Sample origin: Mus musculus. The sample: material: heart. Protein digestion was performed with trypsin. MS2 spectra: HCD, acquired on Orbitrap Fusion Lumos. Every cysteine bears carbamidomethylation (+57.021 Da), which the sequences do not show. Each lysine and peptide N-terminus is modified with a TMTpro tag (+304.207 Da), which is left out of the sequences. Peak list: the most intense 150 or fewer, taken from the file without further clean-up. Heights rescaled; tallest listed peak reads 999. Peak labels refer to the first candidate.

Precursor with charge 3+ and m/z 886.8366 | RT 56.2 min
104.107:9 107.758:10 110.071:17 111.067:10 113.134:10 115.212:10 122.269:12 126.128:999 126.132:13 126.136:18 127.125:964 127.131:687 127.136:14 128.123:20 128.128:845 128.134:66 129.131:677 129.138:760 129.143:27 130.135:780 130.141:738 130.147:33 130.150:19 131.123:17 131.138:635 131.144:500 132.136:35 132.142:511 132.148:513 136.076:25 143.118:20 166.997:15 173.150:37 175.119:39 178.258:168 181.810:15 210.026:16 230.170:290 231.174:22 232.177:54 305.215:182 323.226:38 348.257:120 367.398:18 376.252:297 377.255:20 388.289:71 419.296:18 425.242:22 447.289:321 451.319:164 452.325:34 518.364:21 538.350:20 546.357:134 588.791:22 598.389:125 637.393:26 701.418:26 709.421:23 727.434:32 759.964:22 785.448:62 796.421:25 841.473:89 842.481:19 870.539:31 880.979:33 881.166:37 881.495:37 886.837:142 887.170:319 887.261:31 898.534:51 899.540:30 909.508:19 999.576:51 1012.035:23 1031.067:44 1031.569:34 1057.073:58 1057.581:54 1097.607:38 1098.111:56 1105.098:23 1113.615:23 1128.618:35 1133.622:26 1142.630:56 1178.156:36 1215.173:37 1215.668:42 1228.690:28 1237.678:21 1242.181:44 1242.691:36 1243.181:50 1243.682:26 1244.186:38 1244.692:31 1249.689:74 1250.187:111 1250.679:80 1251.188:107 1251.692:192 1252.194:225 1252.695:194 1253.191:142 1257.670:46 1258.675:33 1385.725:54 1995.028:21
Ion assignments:
- 451.319: y1 +K
- 598.389: y2 +F
- 727.434: y3 +E
- 841.473: y4 +N
- 637.393: y5^2 +K
- 701.418: y6^2 +Q
- 880.979: y9^2 +TEE
- 1057.073: y12^2 +E[Dehydrated]QL
- 376.252: b1 +A
- 447.289: b2 +A
- 546.357: b3 +V
- 785.448: b5 +E[Dehydrated]Q
- 898.534: b6 +L
- 999.576: b7 +T
- 1128.618: b8 +E
- 1257.670: b9 +E
- 1385.725: b10 +Q
- 909.508: b11^2 +K
- 1031.067: b13^2 +NE
- 709.421: y3-H2O
- 1097.607: y13-H2O^2
- 1133.622: y14-NH3^2
- 348.257: a1
- 419.296: a2
- 518.364: a3
- 870.539: a6
- 881.166: precursor-NH3^3
- 886.837: precursor^3
- 305.215: cleaved tag
- 126.128: reporter
- 126.132: reporter
- 126.136: reporter
- 127.125: reporter
- 127.131: reporter
- 127.136: reporter
- 128.123: reporter
- 128.128: reporter
- 128.134: reporter
- 129.131: reporter
- 129.138: reporter
- 129.143: reporter
- 130.135: reporter
- 130.141: reporter
- 130.147: reporter
- 131.138: reporter
- 131.144: reporter
- 132.136: reporter
- 132.142: reporter
- 132.148: reporter
- 377.255: b1 M+1
- 452.325: y1 M+1
- 842.481: y4 M+1
- 881.495: precursor-NH3^3 M+1
- 887.170: precursor^3 M+1
- 899.540: b6 M+1
- 1031.569: b13^2 M+1
- 1057.581: y12^2 M+1
- 1098.111: y13-H2O^2 M+1
- 1258.675: b9 M+1
Peptide: AAVE[Dehydrated]QLTEEQKNEFK (90%)
Molecular formula: C100[13C]21H195N23[15N]6O36; Calculated monoisotopic mass: 2657.4846 Da; Intensity explained: 81%; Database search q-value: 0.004; From protein: Troponin C, slow skeletal and cardiac muscles (Tnnc1, P19123); Residues: 7-21; Organism: Mus musculus; Order not fixed by the main ion series: E4-Q5